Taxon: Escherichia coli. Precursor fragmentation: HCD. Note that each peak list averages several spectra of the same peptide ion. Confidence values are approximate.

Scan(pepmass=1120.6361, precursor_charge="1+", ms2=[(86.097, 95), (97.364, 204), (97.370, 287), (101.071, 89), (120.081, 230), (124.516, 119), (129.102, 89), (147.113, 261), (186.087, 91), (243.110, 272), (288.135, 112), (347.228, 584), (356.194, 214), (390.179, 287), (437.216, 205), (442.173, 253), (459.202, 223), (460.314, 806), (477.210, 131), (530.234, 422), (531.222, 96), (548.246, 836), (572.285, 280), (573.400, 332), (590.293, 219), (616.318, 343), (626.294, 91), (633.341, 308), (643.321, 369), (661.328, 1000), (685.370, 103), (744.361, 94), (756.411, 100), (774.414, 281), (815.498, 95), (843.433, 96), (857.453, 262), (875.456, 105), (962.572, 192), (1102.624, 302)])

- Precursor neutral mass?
  Subtract 1.00728 from the m/z and multiply the result by 1: 1119.629 Da.

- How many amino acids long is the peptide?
  Length: 11 residues.

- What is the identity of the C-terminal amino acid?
  K = lysine.

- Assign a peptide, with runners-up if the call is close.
  ASFGGQIITVK - very strong, 99%

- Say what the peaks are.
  [(86.097, "immonium L/I"), (101.071, "immonium Q"), (120.081, "immonium F"), (129.102, "y1-H2O"), (147.113, "y1"), (186.087, "int(GQ)"), (243.110, "int(GGQ)"), (347.228, "y3"), (356.194, "int(GGQI)"), (390.179, "int(FGGQ)"), (460.314, "y4"), (530.234, "b6-H2O"), (531.222, "b6-NH3"), (548.246, "b6"), (573.400, "y5"), (633.341, "a7"), (643.321, "b7-H2O"), (661.328, "b7"), (756.411, "b8-H2O"), (774.414, "b8"), (815.498, "y8"), (857.453, "b9-H2O"), (875.456, "b9"), (962.572, "y9"), (1102.624, "precursor-H2O")]